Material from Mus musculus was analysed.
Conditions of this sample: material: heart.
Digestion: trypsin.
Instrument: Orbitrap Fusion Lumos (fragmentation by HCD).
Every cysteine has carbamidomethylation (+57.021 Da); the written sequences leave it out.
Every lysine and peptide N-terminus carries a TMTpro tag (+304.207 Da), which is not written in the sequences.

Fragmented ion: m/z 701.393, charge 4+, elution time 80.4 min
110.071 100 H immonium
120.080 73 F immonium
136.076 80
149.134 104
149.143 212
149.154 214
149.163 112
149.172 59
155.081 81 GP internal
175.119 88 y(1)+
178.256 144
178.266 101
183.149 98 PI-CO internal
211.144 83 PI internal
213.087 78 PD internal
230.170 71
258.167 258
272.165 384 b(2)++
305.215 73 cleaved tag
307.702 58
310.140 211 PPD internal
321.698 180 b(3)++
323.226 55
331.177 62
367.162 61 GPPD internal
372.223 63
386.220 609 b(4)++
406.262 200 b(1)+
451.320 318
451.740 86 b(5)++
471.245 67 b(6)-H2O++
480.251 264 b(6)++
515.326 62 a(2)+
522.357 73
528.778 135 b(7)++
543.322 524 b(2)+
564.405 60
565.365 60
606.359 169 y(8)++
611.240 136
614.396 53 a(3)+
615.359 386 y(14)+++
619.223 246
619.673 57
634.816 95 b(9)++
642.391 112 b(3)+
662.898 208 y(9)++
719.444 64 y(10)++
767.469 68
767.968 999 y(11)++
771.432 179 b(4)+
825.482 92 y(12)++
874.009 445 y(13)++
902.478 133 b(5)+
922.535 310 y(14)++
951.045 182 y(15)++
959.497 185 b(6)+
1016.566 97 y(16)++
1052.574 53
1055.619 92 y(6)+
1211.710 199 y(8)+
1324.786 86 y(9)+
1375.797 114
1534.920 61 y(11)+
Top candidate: THVEMGPPDPILGVTEAFKR 99%
Modifications: only the fixed ones; Molecular formula: C114[13C]14H206N28[15N]4O35S; Calculated mass: 2801.5395 Da; Bond coverage: 14 of 19; Protein: Aspartate aminotransferase, mitochondrial (Got2, P05202); Organism: Mus musculus; Peptide ends: one end was not made by the enzyme; Order not shown by the fragments: G13-V14, T15-K19